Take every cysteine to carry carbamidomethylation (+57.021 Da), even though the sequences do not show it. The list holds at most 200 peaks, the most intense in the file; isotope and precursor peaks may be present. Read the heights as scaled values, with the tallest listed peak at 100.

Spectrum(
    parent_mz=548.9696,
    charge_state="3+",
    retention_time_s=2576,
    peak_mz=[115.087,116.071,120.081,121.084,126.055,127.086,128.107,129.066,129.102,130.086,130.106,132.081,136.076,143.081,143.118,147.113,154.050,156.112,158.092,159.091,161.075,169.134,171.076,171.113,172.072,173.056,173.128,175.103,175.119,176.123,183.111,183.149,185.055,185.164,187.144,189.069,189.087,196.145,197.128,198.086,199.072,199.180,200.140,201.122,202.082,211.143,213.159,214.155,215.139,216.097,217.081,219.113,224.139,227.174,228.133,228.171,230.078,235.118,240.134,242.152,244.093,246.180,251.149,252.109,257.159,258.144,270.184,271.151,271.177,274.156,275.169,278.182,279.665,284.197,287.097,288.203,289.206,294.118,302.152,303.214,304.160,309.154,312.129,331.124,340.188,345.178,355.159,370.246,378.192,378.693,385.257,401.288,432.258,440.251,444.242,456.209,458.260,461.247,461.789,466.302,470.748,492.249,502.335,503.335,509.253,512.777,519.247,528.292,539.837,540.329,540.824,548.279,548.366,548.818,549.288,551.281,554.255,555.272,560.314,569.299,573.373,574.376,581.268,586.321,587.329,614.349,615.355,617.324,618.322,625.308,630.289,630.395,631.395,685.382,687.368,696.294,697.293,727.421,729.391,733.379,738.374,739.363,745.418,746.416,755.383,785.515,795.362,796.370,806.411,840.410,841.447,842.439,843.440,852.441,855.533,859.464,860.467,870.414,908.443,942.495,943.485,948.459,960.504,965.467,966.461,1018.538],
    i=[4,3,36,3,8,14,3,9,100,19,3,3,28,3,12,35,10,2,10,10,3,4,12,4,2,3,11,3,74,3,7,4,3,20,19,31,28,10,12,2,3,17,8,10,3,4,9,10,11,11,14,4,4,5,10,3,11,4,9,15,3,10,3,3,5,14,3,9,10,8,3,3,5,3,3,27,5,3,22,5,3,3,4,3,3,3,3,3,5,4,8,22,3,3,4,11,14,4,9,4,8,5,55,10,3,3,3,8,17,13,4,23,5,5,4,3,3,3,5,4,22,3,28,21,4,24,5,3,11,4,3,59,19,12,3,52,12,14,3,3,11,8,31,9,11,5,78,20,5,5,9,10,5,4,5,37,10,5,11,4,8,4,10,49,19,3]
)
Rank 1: SEKIQVTNDGATILR (confidence 99%)
Mods: none; Mass error: +1.7 ppm; Matched intensity: 31%; Backbone bonds with an ion: 13 of 14; Taxon: Dreissena polymorpha; Measured neutral mass: 1643.887 Da; Residues whose order the peaks leave open: S1-E2
Peak identities:
y1-17	158.09
y1	175.12
y1+i	176.12
a2	189.09
b2-18	199.07
b2	217.08
int. DGA	244.09
y2-17	271.18
y5-18^2	278.18
int. NDG	287.10
y2	288.20
y2+i	289.21
int. TND	331.12
b3	345.18
int. KIQ	370.25
y3	401.29
b4-18	440.25
b4	458.26
y4	502.34
y4+i	503.34
b5-17	569.30
y5	573.37
y5+i	574.38
b5	586.32
b5+i	587.33
y6	630.40
y6+i	631.40
b6	685.38
y7-18	727.42
y7	745.42
y7+i	746.42
y8-18	841.45
y8-17	842.44
y8-17+i	843.44
y8	859.46
y8+i	860.47
y9-18	942.50
y9-17	943.49
y9	960.50

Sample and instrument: Material from Dreissena polymorpha was analysed. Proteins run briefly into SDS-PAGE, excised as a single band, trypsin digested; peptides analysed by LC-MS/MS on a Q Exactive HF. Enzyme used for proteolysis: trypsin.